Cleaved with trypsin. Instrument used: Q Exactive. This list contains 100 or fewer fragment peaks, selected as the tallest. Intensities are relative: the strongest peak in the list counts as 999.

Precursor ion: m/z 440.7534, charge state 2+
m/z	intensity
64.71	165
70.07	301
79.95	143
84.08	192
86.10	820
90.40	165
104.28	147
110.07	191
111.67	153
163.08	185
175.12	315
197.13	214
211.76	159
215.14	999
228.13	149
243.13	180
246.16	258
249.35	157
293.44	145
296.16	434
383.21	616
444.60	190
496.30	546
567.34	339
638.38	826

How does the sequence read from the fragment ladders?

The precursor sits at m/z 440.7534 with charge 2+, so the neutral mass is 879.492 Da.

Stepping through the y ions from the C-terminus, beginning from water plus a proton (19.018):
y1 175.12: +156.10 = R
y2 246.16: +71.04 = A
y3 383.21: +137.05 = H
y4 496.30: +113.09 = L/I
y5 567.34: +71.04 = A
y6 638.38: +71.04 = A
From the final y ion to the whole peptide (MH+): 242.12 = a gap (could be E + L/I, or K + N, or N + Q, in either order)

Sequence with mass gaps: [gap 242.12]AALHAR. Mass does not tell L from I, so L stands for either.

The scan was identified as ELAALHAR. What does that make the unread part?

EL accounts for the 242.12 gap (calc. 242.127).
Whole peptide: calculated 879.493 Da, measured 879.492.

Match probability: 0.99
Fragment matches:
m/z 86.10: imm L/I
m/z 110.07: imm H
m/z 175.12: y1
m/z 215.14: a2
m/z 243.13: b2
m/z 246.16: y2
m/z 296.16: b3-H2O
m/z 383.21: y3
m/z 496.30: y4
m/z 567.34: y5
m/z 638.38: y6